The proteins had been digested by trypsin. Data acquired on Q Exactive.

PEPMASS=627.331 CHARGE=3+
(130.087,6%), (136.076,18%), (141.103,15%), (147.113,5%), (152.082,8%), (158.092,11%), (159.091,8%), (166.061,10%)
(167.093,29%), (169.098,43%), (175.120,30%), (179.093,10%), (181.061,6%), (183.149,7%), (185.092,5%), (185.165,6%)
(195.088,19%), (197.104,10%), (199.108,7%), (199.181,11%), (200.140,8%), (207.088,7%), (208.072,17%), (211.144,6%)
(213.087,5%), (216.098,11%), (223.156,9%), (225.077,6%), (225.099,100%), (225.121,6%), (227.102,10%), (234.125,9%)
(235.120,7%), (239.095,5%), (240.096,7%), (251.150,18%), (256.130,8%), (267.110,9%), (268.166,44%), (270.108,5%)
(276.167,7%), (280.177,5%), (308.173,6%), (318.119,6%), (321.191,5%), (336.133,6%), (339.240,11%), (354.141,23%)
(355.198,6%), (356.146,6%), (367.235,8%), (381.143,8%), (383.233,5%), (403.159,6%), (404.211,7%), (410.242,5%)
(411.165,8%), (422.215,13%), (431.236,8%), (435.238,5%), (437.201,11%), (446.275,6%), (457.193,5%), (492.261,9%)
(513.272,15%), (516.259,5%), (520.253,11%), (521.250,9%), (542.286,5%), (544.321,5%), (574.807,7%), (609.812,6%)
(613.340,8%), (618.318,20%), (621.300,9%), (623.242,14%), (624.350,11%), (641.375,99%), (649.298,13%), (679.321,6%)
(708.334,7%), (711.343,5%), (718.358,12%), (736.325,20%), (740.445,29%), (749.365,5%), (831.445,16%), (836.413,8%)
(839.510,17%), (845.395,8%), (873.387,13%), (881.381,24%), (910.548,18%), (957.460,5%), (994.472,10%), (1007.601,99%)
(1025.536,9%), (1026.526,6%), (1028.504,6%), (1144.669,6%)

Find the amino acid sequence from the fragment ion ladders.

For precursor m/z 627.331 and charge 3+: neutral mass 1878.971 Da.

Reading the y ions from the C-terminus, with water plus a proton (19.018) as the start:
y1 175.120: +156.102 = R
y? 431.236: +256.116 = a mass that would fit Q + Q
y? 544.321: +113.085 = L/I
y? 641.375: +97.054 = P
y? 740.445: +99.070 = V
y? 839.510: +99.065 = V
y? 910.548: +71.038 = A
y? 1007.601: +97.053 = P
y? 1144.669: +137.068 = H
Delta mass, final y ion to intact peptide (MH+): 735.31 = an unresolved gap

b series, N-terminal end first, starting from the mass of a proton (1.007):
b2 225.099: +224.092 = possibly H + S
b3 354.141: +129.042 = E
b4 411.165: +57.024 = G
b6 623.242: +212.077 = possibly D + P
b7 736.325: +113.083 = L/I
b8 873.387: +137.062 = H

Partial sequence: [224.092 Da]EG[212.077 Da]LHPAVVPL[256.116 Da]R. L = Leu or Ile.

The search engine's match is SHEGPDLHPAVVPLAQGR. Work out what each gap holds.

224.092 = SH (calculated 224.091)
212.077 = PD (calculated 212.080)
256.116 = AQG (calculated 256.117)
Total: 1878.970 Da calculated, 1878.971 Da from the precursor.

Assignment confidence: 0.99
Marked peaks:
- 141.103: internal-PA-CO
- 158.092: y1-NH3+
- 169.098: internal-PA
- 175.120: y1+
- 183.149: internal-PL-CO
- 185.092: internal-PD-CO
- 197.104: a2+
- 207.088: b2-H2O+
- 211.144: internal-PL
- 213.087: internal-PD
- 223.156: internal-LH-CO
- 225.099: b2+
- 235.120: internal-HP
- 251.150: internal-LH
- 267.110: internal-HE
- 268.166: internal-PAV
- 270.108: internal-GPD
- 321.191: y6++
- 336.133: b3-H2O+
- 354.141: b3+
- 367.235: internal-PAVV
- 410.242: internal-PLAQ
- 411.165: b4+
- 431.236: y4+
- 437.201: b8++
- 544.321: y5+
- 623.242: b6+
- 624.350: y6-NH3+
- 641.375: y6+
- 708.334: a7+
- 736.325: b7+
- 740.445: y7+
- 839.510: y8+
- 845.395: a8+
- 873.387: b8+
- 910.548: y9+
- 1007.601: y10+
- 1144.669: y11+